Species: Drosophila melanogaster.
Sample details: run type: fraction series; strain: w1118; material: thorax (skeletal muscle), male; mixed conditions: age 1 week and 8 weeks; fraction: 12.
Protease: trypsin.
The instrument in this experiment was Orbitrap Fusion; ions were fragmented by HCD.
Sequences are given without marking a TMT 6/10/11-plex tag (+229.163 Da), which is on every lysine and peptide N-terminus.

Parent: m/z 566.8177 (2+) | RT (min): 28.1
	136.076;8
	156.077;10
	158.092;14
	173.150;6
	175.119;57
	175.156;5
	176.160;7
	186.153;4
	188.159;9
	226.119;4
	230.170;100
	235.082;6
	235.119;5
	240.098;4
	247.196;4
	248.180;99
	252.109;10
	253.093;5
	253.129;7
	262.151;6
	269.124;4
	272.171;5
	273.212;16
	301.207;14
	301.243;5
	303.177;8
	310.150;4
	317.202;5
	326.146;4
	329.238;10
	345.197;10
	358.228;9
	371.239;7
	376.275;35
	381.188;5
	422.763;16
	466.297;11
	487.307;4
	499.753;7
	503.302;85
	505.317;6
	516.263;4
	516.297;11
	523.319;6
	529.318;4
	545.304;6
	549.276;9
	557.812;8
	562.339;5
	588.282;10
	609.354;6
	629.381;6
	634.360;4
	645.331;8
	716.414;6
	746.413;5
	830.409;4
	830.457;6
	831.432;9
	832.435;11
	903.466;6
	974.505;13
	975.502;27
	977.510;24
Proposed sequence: GTQLSGGQR
Estimated confidence: fairly confident, 90%
Modifications: only the fixed ones; Molecular formula: C43[13C]4H82N15[15N]O16; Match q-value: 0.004; Neutral mass: 1131.621 Da
Peak assignments:
y1-NH3: 158.092
y1: 175.119
cleaved tag: 230.170
y2: 303.177
b3: 516.297
precursor-H2O(2+): 557.812
b4: 629.381
b5: 716.414
b7: 830.457